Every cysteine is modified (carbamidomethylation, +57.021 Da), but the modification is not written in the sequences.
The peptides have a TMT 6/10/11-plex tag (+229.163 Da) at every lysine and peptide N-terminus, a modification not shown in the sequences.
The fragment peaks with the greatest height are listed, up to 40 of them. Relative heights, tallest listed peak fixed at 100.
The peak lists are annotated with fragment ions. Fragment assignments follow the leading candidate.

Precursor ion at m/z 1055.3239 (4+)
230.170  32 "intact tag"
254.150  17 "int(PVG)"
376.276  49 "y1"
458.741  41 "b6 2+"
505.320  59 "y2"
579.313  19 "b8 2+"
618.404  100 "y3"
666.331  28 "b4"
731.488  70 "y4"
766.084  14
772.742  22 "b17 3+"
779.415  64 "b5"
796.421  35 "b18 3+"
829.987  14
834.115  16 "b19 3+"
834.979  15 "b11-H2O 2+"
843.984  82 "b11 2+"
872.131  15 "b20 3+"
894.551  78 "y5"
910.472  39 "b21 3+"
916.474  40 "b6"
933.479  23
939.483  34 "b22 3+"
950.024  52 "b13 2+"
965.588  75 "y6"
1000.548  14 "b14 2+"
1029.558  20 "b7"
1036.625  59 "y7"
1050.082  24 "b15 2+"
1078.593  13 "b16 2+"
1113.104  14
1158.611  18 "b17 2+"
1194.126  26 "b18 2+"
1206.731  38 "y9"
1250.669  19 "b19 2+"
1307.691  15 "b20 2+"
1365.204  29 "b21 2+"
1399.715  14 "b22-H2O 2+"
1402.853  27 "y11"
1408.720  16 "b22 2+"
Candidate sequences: {"ESGYLHIQATKPDTVGCALNDSPVGLAAYILEK": "99%"}
Modified residues: only the fixed ones
Elemental formula: C180[13C]12H308N43[15N]3O57S
Error: +0.3 ppm
Bond coverage: 24 of 32
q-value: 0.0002
Protein match: Epoxide hydrolase 1 (Ephx1, Q9D379)
Location: 296-328
Precursor neutral mass: 4217.266 Da
Order not fixed by the main ion series: E1-Y4, A9-K11, P12-D13, P23-V24, G25-L26

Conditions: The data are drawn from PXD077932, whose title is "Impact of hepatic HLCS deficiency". In terms of species, the sample is from Mus musculus. Experimental condition: run type: fraction series; material: liver; genotype: Hlcs floxed; time: 24 h fasted; tmt mix: eGFP-injected control and iCre-injected Hlcs liver knockout; fraction: 10. Digestion of the proteins employed trypsin. Instrument: Orbitrap Fusion Lumos (fragmentation by HCD).